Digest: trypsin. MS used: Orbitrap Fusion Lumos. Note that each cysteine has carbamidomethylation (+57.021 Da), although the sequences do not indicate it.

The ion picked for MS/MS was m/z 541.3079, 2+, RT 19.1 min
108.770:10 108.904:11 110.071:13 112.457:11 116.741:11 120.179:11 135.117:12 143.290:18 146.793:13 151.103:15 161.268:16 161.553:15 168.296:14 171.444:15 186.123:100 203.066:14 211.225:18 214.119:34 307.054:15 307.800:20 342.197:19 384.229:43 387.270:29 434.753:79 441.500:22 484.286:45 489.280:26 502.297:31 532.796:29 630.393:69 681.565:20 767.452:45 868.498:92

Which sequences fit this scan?
NVTHKDVIR [0.99]

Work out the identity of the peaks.
m/z 110.07: H immonium
m/z 186.12: a2
m/z 214.12: b2
m/z 384.23: y6^2+
m/z 387.27: y3
m/z 434.75: y7^2+
m/z 484.29: y8^2+
m/z 502.30: y4
m/z 532.80: precursor-NH3^2+
m/z 630.39: y5
m/z 767.45: y6
m/z 868.50: y7

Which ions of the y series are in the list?
y3, y4, y5, y6, y7 and y8.

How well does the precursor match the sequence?
Using the theoretical m/z of 541.3093, one obtains an error of -2.5 ppm.